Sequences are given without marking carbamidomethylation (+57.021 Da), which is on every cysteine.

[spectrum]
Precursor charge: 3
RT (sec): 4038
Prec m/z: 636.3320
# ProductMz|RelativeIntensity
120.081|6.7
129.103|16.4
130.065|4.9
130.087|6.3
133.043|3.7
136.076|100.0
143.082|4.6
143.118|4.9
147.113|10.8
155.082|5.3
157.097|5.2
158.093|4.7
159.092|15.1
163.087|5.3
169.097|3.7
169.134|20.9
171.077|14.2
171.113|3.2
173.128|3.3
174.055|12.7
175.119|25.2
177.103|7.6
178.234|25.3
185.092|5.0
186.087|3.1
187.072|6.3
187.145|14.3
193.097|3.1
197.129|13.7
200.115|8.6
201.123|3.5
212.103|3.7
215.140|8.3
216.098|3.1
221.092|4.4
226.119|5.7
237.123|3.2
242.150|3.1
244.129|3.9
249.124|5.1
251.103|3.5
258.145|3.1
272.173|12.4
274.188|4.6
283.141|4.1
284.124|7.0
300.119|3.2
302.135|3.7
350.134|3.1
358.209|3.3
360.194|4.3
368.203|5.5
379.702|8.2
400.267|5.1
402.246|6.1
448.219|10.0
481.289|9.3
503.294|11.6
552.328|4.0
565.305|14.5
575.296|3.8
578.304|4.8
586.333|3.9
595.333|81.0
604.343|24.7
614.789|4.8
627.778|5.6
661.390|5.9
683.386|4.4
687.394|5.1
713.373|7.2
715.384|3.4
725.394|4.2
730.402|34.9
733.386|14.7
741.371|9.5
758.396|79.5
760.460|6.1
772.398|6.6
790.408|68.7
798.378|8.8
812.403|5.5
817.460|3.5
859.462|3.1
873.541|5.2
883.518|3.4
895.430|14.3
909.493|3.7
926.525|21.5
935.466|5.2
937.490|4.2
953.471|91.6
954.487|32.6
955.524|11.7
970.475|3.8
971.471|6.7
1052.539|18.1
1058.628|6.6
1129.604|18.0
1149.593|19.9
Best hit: [Carbamyl]-RPALNYPVYGETTQVR
Probability: 90%
Elemental formula: C84H131N25O26
Calculated monoisotopic mass: 1905.9697 Da
Error: +2.3 ppm
Share of listed intensity explained: 59%
Cleavages seen: 14 of 15
Protein: Proteoglycan 4 (PRG4, Q92954)
Position in protein: 1285-1300
Observed mass: 1905.974 Da
What each peak is:
| m/z | ion |
|---|---|
| 136.076 | imm. Y |
| 953.471 | y8 |
| 595.333 | b5 |
| 758.396 | b6 |
| 790.408 | y7 |
| 730.402 | a6 |
| 175.119 | y1 |
| 604.343 | y5 |
| 169.134 | internal PV-CO |
| 1149.593 | y10 |
| 1052.539 | y9 |
| 733.386 | y6 |
| 197.129 | internal PV |
| 503.294 | y4 |
| 741.371 | b6-NH3 |
| 481.289 | b4 |
| 200.115 | b1 |
| 379.702 | b6^2 |
| 772.398 | y7-H2O |
| 187.072 | internal GE |
| 402.246 | y3 |
| 368.203 | b3 |
| 935.466 | y8-H2O |
| 578.304 | b5-NH3 |
| 158.093 | y1-NH3 |
| 274.188 | y2 |
| 221.092 | internal YG |
| 360.194 | internal YPV |
| 937.490 | b8-NH3 |
| 586.333 | y5-H2O |
| 575.296 | y10^2 |
| 169.097 | internal PA |
| 350.134 | internal YGE |
| 193.097 | internal YG-CO |

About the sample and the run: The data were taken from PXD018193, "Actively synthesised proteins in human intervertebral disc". Organism of origin: Homo sapiens. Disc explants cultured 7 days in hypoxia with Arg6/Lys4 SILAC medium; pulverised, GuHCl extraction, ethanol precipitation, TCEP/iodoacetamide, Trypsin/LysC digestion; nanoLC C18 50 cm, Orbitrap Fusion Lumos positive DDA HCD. The sample: material: nucleus pulposus; treatment: ex vivo explant culture with heavy arginine and lysine in hypoxia (1% oxygen); time: 7 days; medium: arginine- and lysine-free alpha-MEM with 10% dialysed FBS, Arg6 and Lys4. Enzymatic digestion was performed using trypsin. Instrument: Orbitrap Fusion Lumos; fragmentation: HCD.